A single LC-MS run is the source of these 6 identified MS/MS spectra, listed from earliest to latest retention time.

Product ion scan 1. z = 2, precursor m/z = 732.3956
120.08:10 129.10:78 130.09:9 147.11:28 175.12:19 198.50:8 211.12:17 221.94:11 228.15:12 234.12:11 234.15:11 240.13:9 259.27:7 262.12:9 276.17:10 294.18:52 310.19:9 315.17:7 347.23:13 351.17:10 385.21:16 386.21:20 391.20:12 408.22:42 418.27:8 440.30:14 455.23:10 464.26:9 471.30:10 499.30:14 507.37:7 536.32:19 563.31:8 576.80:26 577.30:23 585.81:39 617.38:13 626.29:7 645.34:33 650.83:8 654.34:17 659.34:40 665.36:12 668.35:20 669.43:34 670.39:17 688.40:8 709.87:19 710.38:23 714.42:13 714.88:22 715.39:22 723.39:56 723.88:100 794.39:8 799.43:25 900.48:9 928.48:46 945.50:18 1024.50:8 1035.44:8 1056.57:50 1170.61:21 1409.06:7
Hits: {"ARVITEEEKNFK": "99%"}
Modifications: none
Calculated monoisotopic mass: 1462.7780 Da
Protein: Large ribosomal subunit protein eL13 (RPL13, P26373)
Protein's organism: Homo sapiens
Precursor neutral mass: 1462.777 Da
Annotated peaks: {"723.88": "precursor-NH3++", "129.10": "y1-H2O+", "723.39": "precursor-H2O++", "294.18": "y2+", "1056.57": "b9+", "928.48": "b8+", "408.22": "y3+", "659.34": "b11++", "585.81": "b10++", "147.11": "y1+", "576.80": "b10-H2O++", "799.43": "b7+", "577.30": "b10-NH3++", "1170.61": "b10+", "536.32": "y4+", "670.39": "b6+", "211.12": "b2-NH3+", "440.30": "b4+", "391.20": "y3-NH3+", "228.15": "b2+", "665.36": "y5+", "234.12": "NF-CO internal", "276.17": "y2-H2O+", "120.08": "Imm-F", "130.09": "y1-NH3+", "900.48": "a8+", "310.19": "b3-NH3+", "262.12": "NF internal", "1024.50": "y8+", "650.83": "b11-NH3++"}

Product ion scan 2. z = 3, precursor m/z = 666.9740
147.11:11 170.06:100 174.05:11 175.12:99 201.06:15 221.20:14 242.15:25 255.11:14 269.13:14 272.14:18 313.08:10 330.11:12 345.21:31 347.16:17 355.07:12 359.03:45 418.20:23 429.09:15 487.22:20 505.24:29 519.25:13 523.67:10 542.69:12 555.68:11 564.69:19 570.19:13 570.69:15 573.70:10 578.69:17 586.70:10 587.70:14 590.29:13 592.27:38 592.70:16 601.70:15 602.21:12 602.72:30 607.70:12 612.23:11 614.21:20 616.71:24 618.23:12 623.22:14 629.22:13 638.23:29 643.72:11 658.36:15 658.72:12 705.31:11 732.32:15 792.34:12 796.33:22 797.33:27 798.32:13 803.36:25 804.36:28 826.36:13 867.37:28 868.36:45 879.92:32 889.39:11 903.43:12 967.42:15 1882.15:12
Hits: {"SGHTLTGDGLNGPSDASEQR": "90%"}
Modifications: none
Calculated monoisotopic mass: 1997.9039 Da
Protein: Membrane-associated guanylate kinase, WW and PDZ domain-containing protein 3 (MAGI3, Q5TCQ9)
Protein's organism: Homo sapiens
Precursor neutral mass: 1997.900 Da
Annotated peaks: {"175.12": "y1+", "732.32": "b16-NH3++", "826.36": "b9+", "590.29": "y5+", "519.25": "y4+", "792.34": "y7+", "705.31": "y6+", "889.39": "y8+"}

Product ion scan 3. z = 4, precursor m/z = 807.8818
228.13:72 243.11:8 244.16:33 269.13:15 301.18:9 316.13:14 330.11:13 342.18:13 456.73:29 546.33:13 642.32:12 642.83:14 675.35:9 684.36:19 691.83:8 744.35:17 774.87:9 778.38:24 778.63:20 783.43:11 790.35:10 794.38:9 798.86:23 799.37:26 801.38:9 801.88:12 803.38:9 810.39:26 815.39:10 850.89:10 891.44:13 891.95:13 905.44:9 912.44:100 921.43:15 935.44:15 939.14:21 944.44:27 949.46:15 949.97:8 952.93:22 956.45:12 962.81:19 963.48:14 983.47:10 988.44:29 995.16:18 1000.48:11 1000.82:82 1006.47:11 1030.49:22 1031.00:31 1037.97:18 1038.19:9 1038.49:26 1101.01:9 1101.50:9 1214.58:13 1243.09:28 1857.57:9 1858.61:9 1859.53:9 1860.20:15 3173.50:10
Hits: {"QQHQQQLAEDAKDVPGGGPSSSAPAGAEADGPK": "90%"}
Modifications: none
Calculated monoisotopic mass: 3227.5079 Da
Protein: MICAL-like protein 1 (MICALL1, Q8N3F8)
Protein's organism: Homo sapiens
Precursor neutral mass: 3227.498 Da
Annotated peaks: {"912.44": "y10+", "244.16": "y2+", "456.73": "y10++", "1243.09": "b25++", "944.44": "b18++", "810.39": "b14++", "744.35": "y8+", "935.44": "b18-H2O++", "891.44": "b7+", "801.88": "b14-NH3++", "983.47": "y11+", "815.39": "y9+", "803.38": "precursor-H2O++++", "801.38": "b14-H2O++", "301.18": "y3+"}

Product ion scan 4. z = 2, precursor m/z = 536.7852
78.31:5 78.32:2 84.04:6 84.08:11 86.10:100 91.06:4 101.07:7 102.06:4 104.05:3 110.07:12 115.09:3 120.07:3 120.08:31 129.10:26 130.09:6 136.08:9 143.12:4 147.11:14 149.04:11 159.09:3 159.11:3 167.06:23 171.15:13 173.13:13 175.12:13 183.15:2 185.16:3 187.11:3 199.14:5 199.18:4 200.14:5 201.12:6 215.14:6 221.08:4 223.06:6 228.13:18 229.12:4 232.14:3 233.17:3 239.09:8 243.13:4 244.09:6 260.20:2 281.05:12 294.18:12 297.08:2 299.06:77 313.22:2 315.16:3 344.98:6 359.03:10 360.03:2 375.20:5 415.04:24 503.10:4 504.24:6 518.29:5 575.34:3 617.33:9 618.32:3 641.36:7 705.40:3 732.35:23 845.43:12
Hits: {"GGIIDLEAER": "99%"}
Modifications: none
Calculated monoisotopic mass: 1071.5560 Da
Protein: E3 ubiquitin-protein ligase RNF25 (RNF25, Q96BH1)
Protein's organism: Homo sapiens
Precursor neutral mass: 1071.556 Da
Annotated peaks: {"86.10": "Imm-L/I", "732.35": "y6+", "228.13": "b3+", "175.12": "y1+", "845.43": "y7+", "617.33": "y5+", "84.04": "Imm-E-H2O", "504.24": "y4+", "200.14": "a3+", "375.20": "y3+", "102.06": "Imm-E"}

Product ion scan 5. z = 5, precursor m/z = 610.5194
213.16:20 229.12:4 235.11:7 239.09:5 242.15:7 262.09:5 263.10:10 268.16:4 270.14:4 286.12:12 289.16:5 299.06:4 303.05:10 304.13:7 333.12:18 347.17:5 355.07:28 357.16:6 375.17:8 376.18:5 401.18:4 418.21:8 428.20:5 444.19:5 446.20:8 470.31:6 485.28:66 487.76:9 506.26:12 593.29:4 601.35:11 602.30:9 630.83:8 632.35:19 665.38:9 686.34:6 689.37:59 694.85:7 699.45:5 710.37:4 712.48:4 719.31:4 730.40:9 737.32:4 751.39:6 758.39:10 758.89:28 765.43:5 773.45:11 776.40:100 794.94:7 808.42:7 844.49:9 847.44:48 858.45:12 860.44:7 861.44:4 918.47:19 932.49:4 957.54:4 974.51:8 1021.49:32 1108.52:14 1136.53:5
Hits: {"RLSLMEQVSGVEAFLQASQPPDPHRGAK": "90%"}
Modifications: none
Calculated monoisotopic mass: 3047.5611 Da
Protein: Insulin receptor substrate 2 (IRS2, Q9Y4H2)
Protein's organism: Homo sapiens
Precursor neutral mass: 3047.561 Da
Annotated peaks: {"858.45": "b7+", "601.35": "b5+", "730.40": "b6+", "487.76": "y9++", "665.38": "y6+", "630.83": "y12++", "974.51": "y9+", "860.44": "y16++", "694.85": "y13++", "686.34": "y13-NH3++", "470.31": "b4+", "751.39": "y14++"}

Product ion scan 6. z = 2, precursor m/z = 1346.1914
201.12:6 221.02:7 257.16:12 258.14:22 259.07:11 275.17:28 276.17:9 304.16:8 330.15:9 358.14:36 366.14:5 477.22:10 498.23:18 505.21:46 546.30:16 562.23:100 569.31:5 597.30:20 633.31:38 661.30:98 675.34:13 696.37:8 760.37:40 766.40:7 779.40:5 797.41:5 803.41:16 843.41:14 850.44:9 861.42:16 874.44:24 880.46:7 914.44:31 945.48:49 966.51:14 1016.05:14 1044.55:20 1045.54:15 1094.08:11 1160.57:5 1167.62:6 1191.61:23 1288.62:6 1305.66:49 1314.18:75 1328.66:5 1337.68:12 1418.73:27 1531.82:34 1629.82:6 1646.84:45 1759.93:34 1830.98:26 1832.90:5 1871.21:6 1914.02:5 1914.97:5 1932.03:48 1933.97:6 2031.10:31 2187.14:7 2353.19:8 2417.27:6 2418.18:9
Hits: {"[Gln->pyro-Glu]-QM[Oxidation]VFGVVTAIDLLNFVAAQERDQK": "99%"}
Modifications: cyclisation to pyroglutamate on the N-terminus and oxidation on M2
Calculated monoisotopic mass: 2690.3738 Da
Protein: Cystathionine beta-synthase (CBS, P35520)
Protein's organism: Homo sapiens
Precursor neutral mass: 2690.368 Da
Annotated peaks: {"562.23": "b5+", "661.30": "b6+", "1305.66": "y11+", "945.48": "y8+", "1932.03": "y17+", "505.21": "b4+", "1646.84": "y14+", "760.37": "b7+", "633.31": "a6+", "358.14": "b3+", "1531.82": "y13+", "1759.93": "y15+", "2031.10": "y18+", "914.44": "b9-H2O+", "275.17": "y2+", "1418.73": "y12+", "1830.98": "y16+", "874.44": "y7+", "1191.61": "y10+", "258.14": "y2-NH3+", "597.30": "b6-CH4SO+", "1044.55": "y9+", "498.23": "b5-CH4SO+", "803.41": "y6+", "546.30": "y4+", "861.42": "b8+", "1045.54": "b10+", "966.51": "y17++", "843.41": "b8-H2O+", "1016.05": "y18++", "675.34": "y5+", "257.16": "y2-H2O+", "1337.68": "precursor-NH3++", "1094.08": "y20++", "259.07": "b2+", "477.22": "a4+", "330.15": "a3+", "696.37": "b7-CH4SO+", "304.16": "VFG internal", "880.46": "y15++", "766.40": "y13++", "2187.14": "y20+", "201.12": "VT internal", "1288.62": "y11-NH3+", "1167.62": "y21++", "1629.82": "b15-H2O+", "1914.02": "y17-H2O+", "797.41": "b8-CH4SO+", "1914.97": "y17-NH3+", "1160.57": "b11+"}

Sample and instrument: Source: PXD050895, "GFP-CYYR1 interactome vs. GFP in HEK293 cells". The sample analysed here came from Homo sapiens. Recorded for this sample: strain: HEK293; material: cell lysate; extract: GFP-Trap affinity pull-down. For digestion, trypsin was used. Run on Q Exactive HF-X, fragmented with HCD.